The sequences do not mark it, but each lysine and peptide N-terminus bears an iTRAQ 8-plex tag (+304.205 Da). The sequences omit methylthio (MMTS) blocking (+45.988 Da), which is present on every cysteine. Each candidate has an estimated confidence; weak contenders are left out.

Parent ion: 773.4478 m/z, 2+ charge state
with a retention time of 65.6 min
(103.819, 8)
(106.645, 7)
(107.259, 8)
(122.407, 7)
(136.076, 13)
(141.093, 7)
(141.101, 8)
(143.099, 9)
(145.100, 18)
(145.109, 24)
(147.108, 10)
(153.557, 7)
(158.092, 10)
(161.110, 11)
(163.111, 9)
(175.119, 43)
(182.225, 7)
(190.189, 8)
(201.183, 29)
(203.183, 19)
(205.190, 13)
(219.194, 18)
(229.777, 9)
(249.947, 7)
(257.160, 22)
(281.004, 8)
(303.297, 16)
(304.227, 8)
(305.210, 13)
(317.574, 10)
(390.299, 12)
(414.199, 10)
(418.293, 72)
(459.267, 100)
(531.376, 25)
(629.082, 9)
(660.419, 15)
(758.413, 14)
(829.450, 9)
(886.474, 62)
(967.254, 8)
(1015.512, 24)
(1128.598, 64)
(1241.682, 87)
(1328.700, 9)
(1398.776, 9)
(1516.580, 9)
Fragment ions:
* 175.119 = y1 +R
* 459.267 = y5
* 758.413 = y8 +LAD
* 829.450 = y9 +A
* 886.474 = y10 +G
* 1015.512 = y11 +E
* 1128.598 = y12 +L
* 418.293 = b1 +L
* 531.376 = b2 +L
* 660.419 = b3 +E
* 158.092 = y1-NH3
* 257.160 = y2-NH3
* 390.299 = a1
* 305.210 = tag ion
Interpretation: LLEGALADAGGVR
Confidence in the match: 99%
Alternatives: nothing close
Modified residues: only the fixed ones
Elemental formula: C60[13C]7H116N19[15N]O21
Calculated monoisotopic mass: 1544.8829 Da
Mass error: -1.2 ppm
Matched intensity: 53%
Bond coverage: 7 of 12
Observed mass: 1544.881 Da
Residues whose order the peaks leave open: L6-D8, A9-V12

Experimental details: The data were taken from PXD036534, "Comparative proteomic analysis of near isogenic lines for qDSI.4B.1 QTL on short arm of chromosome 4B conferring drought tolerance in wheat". The origin of the sample is Triticum aestivum. Recorded for this sample: strain: near-isogenic line pair qDSI.4B.1-8; material: flag leaf; time: 7 days after anthesis; fraction: 8. The protein sample was treated with trypsin for digestion. The experiment used Q Exactive HF as its mass spectrometer.